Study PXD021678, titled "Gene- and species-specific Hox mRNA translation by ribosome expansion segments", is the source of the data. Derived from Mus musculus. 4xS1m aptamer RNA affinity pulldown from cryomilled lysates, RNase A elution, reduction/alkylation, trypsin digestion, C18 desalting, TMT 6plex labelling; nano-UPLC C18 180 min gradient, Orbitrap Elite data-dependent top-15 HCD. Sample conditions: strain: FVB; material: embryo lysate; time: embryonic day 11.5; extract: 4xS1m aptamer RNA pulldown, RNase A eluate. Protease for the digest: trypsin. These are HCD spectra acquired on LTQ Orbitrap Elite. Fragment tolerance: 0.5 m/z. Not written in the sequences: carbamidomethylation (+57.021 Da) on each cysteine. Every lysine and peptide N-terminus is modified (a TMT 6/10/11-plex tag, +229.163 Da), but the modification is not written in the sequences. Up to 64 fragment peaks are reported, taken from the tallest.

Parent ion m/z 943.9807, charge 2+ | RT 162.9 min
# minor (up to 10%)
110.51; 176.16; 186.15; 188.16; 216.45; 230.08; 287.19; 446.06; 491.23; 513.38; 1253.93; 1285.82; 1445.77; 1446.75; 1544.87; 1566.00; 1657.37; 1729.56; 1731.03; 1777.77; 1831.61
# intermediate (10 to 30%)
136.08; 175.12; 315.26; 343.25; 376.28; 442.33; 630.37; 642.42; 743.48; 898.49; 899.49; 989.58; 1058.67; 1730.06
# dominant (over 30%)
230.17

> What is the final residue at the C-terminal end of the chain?
That is arginine (R).

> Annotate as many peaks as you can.
175.12 [y1], 898.49 [y7], 1445.77 [y12], 1544.87 [y13], 343.25 [b1], 442.33 [b2], 513.38 [b3], 642.42 [b4], 743.48 [b5], 989.58 [b7], 287.19 [y2-NH3], 491.23 [y4-NH3], 1566.00 [b12-H2O], 315.26 [a1], 136.08 [immonium Y], 899.49 [y7 13C], 1446.75 [y12 13C]

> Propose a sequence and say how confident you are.
1) IVAETMDNYLFGER (near certain)

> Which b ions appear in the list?
b1, b2, b3, b4, b5 and b7.

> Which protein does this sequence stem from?
MKI67 FHA domain-interacting nucleolar phosphoprotein (Nifk, Q91VE6), residues 103 to 116.